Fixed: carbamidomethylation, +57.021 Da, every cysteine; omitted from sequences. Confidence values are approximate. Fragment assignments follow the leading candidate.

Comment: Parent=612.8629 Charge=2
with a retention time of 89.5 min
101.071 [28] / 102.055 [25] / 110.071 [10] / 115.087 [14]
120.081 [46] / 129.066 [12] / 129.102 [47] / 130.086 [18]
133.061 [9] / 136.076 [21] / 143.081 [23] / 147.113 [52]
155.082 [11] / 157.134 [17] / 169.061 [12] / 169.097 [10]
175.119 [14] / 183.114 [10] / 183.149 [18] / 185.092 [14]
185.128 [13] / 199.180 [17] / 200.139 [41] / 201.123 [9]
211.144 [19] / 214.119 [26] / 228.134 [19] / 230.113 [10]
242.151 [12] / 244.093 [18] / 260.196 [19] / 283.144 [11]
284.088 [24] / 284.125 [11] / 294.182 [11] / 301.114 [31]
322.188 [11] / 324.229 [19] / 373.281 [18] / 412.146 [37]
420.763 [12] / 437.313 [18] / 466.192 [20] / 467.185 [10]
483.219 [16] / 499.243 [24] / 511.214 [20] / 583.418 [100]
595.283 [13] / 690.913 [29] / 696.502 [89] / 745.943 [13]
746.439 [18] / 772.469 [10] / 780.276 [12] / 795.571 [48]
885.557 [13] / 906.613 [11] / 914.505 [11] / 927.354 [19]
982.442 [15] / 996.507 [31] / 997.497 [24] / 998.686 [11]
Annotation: y1 at 147.113; y2 at 260.196; y3 at 373.281; y5 at 583.418; y6 at 696.502; y7 at 795.571; y1-H2O at 129.102; y1-NH3 at 130.086; b2-H2O at 169.061; b3-H2O at 284.088; b4-H2O at 412.146; b5-H2O at 511.214; a1 at 102.055; internal GDQ at 301.114; internal LPI at 324.229; internal LPIL at 437.313; immonium Q at 101.071
Best match: EGDQVLPILLK
Confidence: high, 99%
Not ruled out: none found
Mods: none | Elemental formula: C56H97N13O17 | Calculated monoisotopic mass: 1223.7125 Da | Precursor mass error: -1.1 ppm | Share of listed intensity explained: 44% | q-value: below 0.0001 | Precursor neutral mass: 1223.711 Da

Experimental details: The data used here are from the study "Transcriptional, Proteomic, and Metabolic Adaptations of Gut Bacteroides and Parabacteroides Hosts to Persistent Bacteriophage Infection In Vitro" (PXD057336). Protease for the digest: trypsin. Spectra from Orbitrap Exploris 480, fragmentation method HCD.